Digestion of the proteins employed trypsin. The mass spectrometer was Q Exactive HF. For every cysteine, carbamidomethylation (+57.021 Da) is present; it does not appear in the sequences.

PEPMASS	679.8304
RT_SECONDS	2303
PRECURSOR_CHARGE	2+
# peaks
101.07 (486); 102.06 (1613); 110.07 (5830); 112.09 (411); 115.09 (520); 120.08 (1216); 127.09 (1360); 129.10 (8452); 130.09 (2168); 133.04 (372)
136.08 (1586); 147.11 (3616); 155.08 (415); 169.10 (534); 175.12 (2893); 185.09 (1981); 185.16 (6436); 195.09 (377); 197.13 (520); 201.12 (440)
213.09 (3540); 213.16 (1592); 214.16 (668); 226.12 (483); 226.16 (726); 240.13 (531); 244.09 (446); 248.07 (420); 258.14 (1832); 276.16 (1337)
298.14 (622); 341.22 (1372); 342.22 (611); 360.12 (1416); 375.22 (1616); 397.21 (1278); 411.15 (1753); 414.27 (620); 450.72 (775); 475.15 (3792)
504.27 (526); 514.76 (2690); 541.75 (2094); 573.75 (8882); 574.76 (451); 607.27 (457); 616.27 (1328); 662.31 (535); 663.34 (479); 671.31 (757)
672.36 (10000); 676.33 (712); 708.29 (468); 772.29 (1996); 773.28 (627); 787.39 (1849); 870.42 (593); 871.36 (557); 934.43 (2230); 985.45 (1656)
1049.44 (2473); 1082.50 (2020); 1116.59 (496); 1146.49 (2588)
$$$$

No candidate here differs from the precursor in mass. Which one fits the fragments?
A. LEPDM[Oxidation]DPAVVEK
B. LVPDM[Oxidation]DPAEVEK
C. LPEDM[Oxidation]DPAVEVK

Select B (LVPDM[Oxidation]DPAEVEK). Count the b and y ions that match: 3 for A, 11 for B and 3 for C.

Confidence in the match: confident, 99%
Peak identities:
ion	m/z
immonium E	102.06
y1-H2O	129.10
y1-NH3	130.09
y1	147.11
internal-PA	169.10
internal-PD-CO	185.09
a2	185.16
internal-VP	197.13
internal-PD	213.09
b2	213.16
y2-H2O	258.14
y2	276.16
internal-PAE	298.14
internal-PDM[Oxidation]	360.12
y3	375.22
internal-PAEV	397.21
internal-PDM[Oxidation]D	475.15
y4	504.27
y10-CH4SO^2	541.75
y10^2	573.75
precursor-NH3^2	671.31
y6	672.36
y7	787.39
y8-CH4SO	870.42
y8	934.43
y9-CH4SO	985.45
y9	1049.44
y10-CH4SO	1082.50
y10	1146.49